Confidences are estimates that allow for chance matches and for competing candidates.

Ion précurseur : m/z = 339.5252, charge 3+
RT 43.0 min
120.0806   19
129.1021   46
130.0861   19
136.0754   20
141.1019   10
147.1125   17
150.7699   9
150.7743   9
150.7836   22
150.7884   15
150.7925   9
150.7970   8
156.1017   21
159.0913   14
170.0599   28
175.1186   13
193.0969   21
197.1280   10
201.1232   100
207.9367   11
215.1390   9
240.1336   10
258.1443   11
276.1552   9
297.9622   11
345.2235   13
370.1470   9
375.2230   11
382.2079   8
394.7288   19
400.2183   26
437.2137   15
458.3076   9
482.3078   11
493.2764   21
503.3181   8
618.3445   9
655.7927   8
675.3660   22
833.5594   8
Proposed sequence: DILGDKVEK - secure, 99%
Mass error: -1.2 ppm; Cleavages seen: 7 of 8; From protein: Histidine kinase/HSP90-like ATPase domain-containing protein (CHLRE_09g386750v5, A8J1U1); Neutral mass: 1015.554 Da; Residues whose order the peaks leave open: D1-I2
Assigned peaks: y1-H2O at 129.1021, y1-NH3 at 130.0861, y1 at 147.1125, a2 at 201.1232, y2-H2O at 258.1443, y2 at 276.1552, y3 at 375.2230, y7(2+) at 394.7288, internal GDKV at 400.2183, y4 at 503.3181, y5 at 618.3445, y6 at 675.3660

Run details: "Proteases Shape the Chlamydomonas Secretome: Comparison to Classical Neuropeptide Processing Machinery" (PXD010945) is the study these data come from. The sample was sourced from Chlamydomonas reinhardtii. Conditions of this sample: material: soluble secretome of mating gametes; extract: SDS-PAGE gel slice, tryptic digest. Protein digestion was performed with trypsin. Note that the instrument was Orbitrap Fusion.